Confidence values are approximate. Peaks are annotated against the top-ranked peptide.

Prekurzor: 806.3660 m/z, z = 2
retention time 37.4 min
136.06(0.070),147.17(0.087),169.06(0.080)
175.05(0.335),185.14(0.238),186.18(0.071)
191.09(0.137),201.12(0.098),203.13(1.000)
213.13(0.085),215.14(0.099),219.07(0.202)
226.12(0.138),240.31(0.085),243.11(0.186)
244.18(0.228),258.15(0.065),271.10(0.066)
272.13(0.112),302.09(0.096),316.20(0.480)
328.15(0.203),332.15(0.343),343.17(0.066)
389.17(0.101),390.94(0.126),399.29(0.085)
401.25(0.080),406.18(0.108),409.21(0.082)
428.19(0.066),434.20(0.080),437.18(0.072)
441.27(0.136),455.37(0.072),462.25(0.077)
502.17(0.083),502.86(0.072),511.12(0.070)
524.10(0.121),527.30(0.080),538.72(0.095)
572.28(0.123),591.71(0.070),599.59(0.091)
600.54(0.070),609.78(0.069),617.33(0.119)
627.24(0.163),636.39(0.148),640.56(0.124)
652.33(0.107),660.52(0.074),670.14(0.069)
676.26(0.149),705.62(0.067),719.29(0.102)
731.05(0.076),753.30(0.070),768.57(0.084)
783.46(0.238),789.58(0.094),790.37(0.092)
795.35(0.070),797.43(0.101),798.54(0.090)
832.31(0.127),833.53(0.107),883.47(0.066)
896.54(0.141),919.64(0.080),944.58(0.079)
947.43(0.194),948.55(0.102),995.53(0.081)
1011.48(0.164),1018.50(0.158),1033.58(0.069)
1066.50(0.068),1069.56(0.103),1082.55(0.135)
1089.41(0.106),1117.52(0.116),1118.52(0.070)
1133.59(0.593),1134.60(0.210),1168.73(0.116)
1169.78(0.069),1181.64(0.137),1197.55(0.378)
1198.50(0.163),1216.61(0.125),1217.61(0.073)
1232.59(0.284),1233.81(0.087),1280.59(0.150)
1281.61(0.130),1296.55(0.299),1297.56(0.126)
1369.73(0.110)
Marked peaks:
147.17,y1 +K
244.18,y2 +P
636.39,y5 +MNM[+15.9949]
783.46,y6 +M[+15.9949]
896.54,y7 +L
1011.48,y8 +D
1082.55,y9 +A
1197.55,y10 +D
599.59,y10^2+
1296.55,y11 +V
705.62,y12^2+ +I
203.13,b2 +MA
316.20,b3 +I
226.12,y2-18
185.14,b2-18
175.05,a2
797.43,precursor-18^2+
1198.50,y10 iso1
1297.56,y11 iso1
Best hit: MAIVDADLM[+15.9949]MNM[+15.9949]PK (55%) or MAIVDADLMM[+15.9949]NM[+15.9949]PK (35%) or MAIVDADLM[+15.9949]M[+15.9949]NMPK (5%)
Source protein: Aldehyde-alcohol dehydrogenase (Ccel_3198, B8I0G2)
Protein positions: 635-648
Species: Ruminiclostridium cellulolyticum

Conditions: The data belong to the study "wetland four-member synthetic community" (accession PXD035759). Recorded for this sample: organism: Ruminiclostridium cellulolyticum + Desulfovibrio vulgaris + Methanospirillum hungatei + Methanosaeta concilii; strain: H10 + Hildenborough + JF-1 + GP6; material: cells (quad-culture cell pellet); medium: modified VM medium with 10 g/L cellulose. Digestion enzyme: trypsin. How were the spectra acquired? On LTQ Orbitrap Elite, using HCD. Fragments were measured at unit resolution, so match them within 0.5 m/z.